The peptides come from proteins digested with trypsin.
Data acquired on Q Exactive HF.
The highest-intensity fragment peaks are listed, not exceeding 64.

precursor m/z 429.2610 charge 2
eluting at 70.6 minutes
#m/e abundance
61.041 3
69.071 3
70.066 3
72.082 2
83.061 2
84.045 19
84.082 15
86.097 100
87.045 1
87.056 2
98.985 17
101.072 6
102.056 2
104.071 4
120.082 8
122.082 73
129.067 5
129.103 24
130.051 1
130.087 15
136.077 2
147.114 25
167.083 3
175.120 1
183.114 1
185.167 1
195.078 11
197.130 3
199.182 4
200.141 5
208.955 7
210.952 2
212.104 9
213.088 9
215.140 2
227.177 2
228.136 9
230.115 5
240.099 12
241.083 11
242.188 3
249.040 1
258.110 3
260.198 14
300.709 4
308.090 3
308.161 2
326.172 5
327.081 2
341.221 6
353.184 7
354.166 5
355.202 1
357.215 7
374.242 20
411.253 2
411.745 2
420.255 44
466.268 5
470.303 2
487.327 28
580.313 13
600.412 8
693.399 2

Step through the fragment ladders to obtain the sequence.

The 2+ precursor ion, m/z 429.2610, has neutral mass 856.507 Da.

y ladder as read from the C-terminus, with water plus a proton (19.018) as the base:
y1 147.114: +128.096 = K
y2 260.198: +113.084 = L/I
y3 374.242: +114.044 = N
y4 487.327: +113.085 = L/I
y5 600.412: +113.085 = L/I
How far from the last y ion to MH+? 257.10 = tentatively A + W, or C(+57.02) + P, or E + Q, order unknown

From these steps alone: [257.10 Da]LLNLK. Any L could be I.

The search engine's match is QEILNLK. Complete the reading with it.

The gap of 257.10 is QE, calculated 257.101.
Its calculated mass is 856.502 Da, and the precursor gives 856.507.

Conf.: almost certain, 98%
Peak annotations: imm E-H2O = 84.045; imm K-NH3 = 84.082; imm L/I = 86.097; imm N = 87.056; a1 = 101.072; imm E = 102.056; y1-H2O = 129.103; y1-NH3 = 130.087; y1 = 147.114; internal-IL-CO = 199.182; internal-LN-CO = 200.141; internal-IL = 227.177; internal-LN = 228.136; a2 = 230.115; b2-H2O = 240.099; b2-NH3 = 241.083; y2-H2O = 242.188; b2 = 258.110; y2 = 260.198; y5²⁺ = 300.709; internal-ILN = 341.221; b3-H2O = 353.184; b3-NH3 = 354.166; y3-NH3 = 357.215; y3 = 374.242; precursor-H2O²⁺ = 420.255; b4-H2O = 466.268; y4-NH3 = 470.303; y4 = 487.327; b5-H2O = 580.313; y5 = 600.412; b6-H2O = 693.399